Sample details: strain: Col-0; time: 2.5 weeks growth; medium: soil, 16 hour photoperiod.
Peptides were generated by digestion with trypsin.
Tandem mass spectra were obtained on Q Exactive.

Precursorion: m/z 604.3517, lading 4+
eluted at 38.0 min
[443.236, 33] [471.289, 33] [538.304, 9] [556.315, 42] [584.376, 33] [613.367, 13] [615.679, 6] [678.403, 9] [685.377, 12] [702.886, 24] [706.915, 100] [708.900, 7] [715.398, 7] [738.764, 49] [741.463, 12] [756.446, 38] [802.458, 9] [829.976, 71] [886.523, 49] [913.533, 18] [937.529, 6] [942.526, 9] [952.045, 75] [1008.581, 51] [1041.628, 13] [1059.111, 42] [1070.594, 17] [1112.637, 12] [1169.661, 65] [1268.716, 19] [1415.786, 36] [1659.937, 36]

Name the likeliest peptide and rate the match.
SIPTIMIFVGGEKKDTIIGAVPK
How sure: 99%

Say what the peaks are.
443.236 internal-PTIM
471.289 y_5
556.315 internal-PTIMI
584.376 y_6
678.403 y_13++
706.915 y_14++
738.764 y_21+++
756.446 b_7
829.976 y_16++
886.523 y_17++
913.533 y_9
952.045 y_18++
1008.581 y_19++
1041.628 y_10
1059.111 y_20++